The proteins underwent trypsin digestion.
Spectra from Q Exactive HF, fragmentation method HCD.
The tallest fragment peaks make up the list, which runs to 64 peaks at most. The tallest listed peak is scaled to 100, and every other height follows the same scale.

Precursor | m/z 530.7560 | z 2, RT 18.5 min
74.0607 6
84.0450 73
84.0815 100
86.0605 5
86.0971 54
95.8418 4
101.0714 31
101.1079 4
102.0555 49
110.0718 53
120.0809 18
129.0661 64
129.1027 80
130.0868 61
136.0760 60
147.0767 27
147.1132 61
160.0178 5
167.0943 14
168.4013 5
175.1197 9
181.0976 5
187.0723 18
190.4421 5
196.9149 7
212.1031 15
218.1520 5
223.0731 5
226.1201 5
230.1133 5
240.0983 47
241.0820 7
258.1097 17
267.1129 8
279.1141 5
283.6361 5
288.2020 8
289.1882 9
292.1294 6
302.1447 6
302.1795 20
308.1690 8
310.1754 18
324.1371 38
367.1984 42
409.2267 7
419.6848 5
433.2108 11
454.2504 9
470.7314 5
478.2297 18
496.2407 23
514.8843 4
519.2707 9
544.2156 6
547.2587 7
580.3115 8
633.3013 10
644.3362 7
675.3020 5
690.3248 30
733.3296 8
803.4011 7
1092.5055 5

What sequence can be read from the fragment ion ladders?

For precursor m/z 530.7560 and charge 2+: neutral mass 1059.497 Da.

Here is the y series, read from the C-terminus and starting from water plus a proton (19.018):
y1 147.1132: +128.0954 = K
y2 310.1754: +163.0622 = Y
y3 367.1984: +57.0230 = G
y4 496.2407: +129.0423 = E
y5 633.3013: +137.0606 = H
y6 690.3248: +57.0235 = G
y7 803.4011: +113.0763 = L/I
Taking the last y ion from MH+ leaves 257.10 = a gap, perhaps A + W, or E + Q

These singly charged ions give only part of the sequence: [257.10]LGHEGYK. L stands for leucine or isoleucine, which have the same mass.

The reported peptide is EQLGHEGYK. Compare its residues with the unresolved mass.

EQ accounts for the 257.10 gap (calc. 257.101).
Its calculated mass is 1059.499 Da, and the precursor gives 1059.497.

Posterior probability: 99%
Peak assignments:
imm. E-H2O	84.0450
imm. K-NH3	84.0815
imm. L/I	86.0971
imm. Q	101.0714
imm. K	101.1079
a1	102.0555
imm. H	110.0718
y1-H2O	129.1027
y1-NH3	130.0868
imm. Y	136.0760
y1	147.1132
internal EG	187.0723
a2	230.1133
b2-H2O	240.0983
b2-NH3	241.0820
b2	258.1097
y2	310.1754
y3	367.1984
y4-H2O	478.2297
y4	496.2407
b5-H2O	547.2587
y5	633.3013
y6	690.3248
b7-H2O	733.3296
y7	803.4011